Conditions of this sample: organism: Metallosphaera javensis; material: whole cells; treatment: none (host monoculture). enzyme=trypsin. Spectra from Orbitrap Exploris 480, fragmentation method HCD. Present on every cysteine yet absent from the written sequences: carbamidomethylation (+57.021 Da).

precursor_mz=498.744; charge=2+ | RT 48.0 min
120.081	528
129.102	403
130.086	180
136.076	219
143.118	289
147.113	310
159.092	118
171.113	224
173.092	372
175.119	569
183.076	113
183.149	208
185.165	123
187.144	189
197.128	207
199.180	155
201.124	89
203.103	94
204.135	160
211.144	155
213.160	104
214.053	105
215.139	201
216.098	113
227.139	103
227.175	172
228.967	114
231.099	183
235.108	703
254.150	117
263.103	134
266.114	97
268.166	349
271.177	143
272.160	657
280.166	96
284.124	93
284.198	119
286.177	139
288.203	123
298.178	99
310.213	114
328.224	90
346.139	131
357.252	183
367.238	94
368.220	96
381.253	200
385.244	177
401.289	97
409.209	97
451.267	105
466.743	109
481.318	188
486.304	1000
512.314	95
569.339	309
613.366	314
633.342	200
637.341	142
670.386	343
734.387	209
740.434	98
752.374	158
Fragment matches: 175.119 y1 +R; 486.304 y4 +PIT; 633.342 y5 +M[Oxidation]; 734.387 y6 +T; 263.103 b2 +DF; 569.339 y5-CH4SO; 670.386 y6-CH4SO; 346.139 b3-H2O; 235.108 a2; 466.743 precursor-CH4SO++; 120.081 imm(F)
Putative peptide: DFTM[Oxidation]PITR (confident, 98%)
Monoisotopic mass: 995.4746 Da | Matched intensity: 32% | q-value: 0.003 | Precursor neutral mass: 995.473 Da | Residues the ladder does not order: D1-F2, P5-T7